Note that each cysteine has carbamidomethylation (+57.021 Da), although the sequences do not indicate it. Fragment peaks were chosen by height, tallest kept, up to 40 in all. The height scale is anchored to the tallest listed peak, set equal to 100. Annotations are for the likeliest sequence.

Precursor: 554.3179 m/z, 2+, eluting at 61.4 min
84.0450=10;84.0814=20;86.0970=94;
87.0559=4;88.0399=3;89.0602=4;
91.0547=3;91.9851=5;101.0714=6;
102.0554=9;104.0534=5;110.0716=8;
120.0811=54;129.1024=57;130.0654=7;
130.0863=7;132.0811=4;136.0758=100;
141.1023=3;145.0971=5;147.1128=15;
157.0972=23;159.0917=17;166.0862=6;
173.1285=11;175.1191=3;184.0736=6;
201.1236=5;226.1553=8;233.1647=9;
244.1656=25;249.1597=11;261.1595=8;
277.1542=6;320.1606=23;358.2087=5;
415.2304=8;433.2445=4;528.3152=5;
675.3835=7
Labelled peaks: 147.1128 [y1] | 244.1656 [y2] | 358.2087 [y3] | 415.2304 [y4] | 528.3152 [y5] | 675.3835 [y6] | 157.0972 [b1] | 320.1606 [b2] | 433.2445 [b3] | 130.0863 [y1-NH3] | 226.1553 [y2-H2O] | 129.1024 [a1] | 233.1647 [internal-LF-CO] | 249.1597 [internal-YL-CO] | 261.1595 [internal-LF] | 277.1542 [internal-YL] | 84.0814 [Imm-K-NH3] | 86.0970 [Imm-L/I] | 87.0559 [Imm-N] | 120.0811 [Imm-F] | 136.0758 [Imm-Y]
Assignment: [+43.0058]-LYLFIGNPK 90%
Chemical formula: C54H82N12O13
Theoretical neutral mass: 1106.6124 Da
Share of listed intensity explained: 80%
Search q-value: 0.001
Stretches of unproven order: none

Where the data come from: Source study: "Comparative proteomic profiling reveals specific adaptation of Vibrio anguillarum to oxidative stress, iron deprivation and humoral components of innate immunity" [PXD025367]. The study examines how the fish pathogen Vibrio anguillarum adapts its proteome to conditions mimicking vibriosis: growth phase, oxidative stress, iron limitation and exposure to salmon serum (complement). Cell pellets and secretomes were profiled by label-free proteomics. The sample: organism: Vibrio anguillarum. Peptides were generated by digestion with trypsin. Peptides were fragmented with HCD and the spectra were recorded on Q Exactive.